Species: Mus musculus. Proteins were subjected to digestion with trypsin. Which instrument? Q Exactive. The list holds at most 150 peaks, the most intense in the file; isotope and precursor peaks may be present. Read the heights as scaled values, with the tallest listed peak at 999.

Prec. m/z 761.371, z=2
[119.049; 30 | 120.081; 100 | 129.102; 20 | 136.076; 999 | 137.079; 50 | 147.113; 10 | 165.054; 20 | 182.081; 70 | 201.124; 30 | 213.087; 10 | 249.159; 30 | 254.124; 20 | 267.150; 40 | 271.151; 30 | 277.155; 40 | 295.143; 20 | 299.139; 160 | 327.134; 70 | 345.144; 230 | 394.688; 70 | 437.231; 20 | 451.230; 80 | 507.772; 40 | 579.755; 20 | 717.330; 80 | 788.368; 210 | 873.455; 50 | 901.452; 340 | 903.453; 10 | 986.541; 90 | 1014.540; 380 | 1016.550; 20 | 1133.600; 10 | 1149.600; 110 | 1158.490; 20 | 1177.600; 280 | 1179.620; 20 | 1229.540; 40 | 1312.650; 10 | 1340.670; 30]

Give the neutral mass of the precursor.
That works out to 1520.727 Da: (m/z − 1.00728) × 2.

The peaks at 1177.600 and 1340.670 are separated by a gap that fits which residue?
A difference of 163.070 is observed; it matches tyrosine (Y), residue mass 163.063.

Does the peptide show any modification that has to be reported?
Nope.

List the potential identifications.
NRPSFDAILYYY, probability 99%

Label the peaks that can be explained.
120.081 is immonium F, 136.076 is immonium Y, 137.079 is immonium Y M+1, 182.081 is y1, 249.159 is int LY-CO, 254.124 is b2-NH3, 271.151 is b2, 277.155 is int LY, 327.134 is y2-H2O, 345.144 is y2, 394.688 is b7++, 451.230 is b8++, 507.772 is b9++, 717.330 is b6, 788.368 is b7, 873.455 is a8, 901.452 is b8, 986.541 is a9, 1014.540 is b9, 1149.600 is a10, 1177.600 is b10, 1340.670 is b11

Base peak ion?
You are looking at immonium Y at m/z 136.076, which corresponds to the immonium ion of tyrosine.